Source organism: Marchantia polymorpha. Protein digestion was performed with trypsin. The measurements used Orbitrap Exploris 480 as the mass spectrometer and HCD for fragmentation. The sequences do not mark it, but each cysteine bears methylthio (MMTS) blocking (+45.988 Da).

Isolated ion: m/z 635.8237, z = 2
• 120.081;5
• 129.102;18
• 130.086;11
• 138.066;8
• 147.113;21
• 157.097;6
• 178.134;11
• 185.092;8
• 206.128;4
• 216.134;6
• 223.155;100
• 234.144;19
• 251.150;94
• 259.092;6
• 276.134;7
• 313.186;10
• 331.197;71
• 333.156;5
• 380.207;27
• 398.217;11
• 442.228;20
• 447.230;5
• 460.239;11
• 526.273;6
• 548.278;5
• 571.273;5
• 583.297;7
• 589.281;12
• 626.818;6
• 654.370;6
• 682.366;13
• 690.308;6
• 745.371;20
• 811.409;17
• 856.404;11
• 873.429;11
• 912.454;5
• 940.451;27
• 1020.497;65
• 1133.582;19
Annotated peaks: 147.11 [y1]; 234.14 [y2]; 331.20 [y3]; 460.24 [y4]; 589.28 [y5]; 745.37 [y7]; 873.43 [y8]; 1020.50 [y9]; 1133.58 [y10]; 251.15 [b2]; 398.22 [b3]; 526.27 [b4]; 583.30 [b5]; 682.37 [b6]; 811.41 [b7]; 940.45 [b8]; 129.10 [y1-H2O]; 130.09 [y1-NH3]; 216.13 [y2-H2O]; 313.19 [y3-H2O]; 442.23 [y4-H2O]; 571.27 [y5-H2O]; 856.40 [y8-NH3]; 380.21 [b3-H2O]; 223.16 [a2]; 654.37 [a6]; 912.45 [a8]; 626.82 [precursor-H2O++]; 157.10 [internal GV]; 185.09 [internal PS]; 259.09 [internal EE]; 276.13 [internal FQ]; 333.16 [internal FQG]; 120.08 [imm. F]
Hits:
1. HLFQGVEEPSK | 99%
Calculated monoisotopic mass: 1269.6354 Da
Precursor mass error: -2.0 ppm
Matched intensity: 95%
Backbone bonds with an ion: 10 of 10
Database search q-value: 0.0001
Measured neutral mass: 1269.633 Da
Residues whose order the peaks leave open: none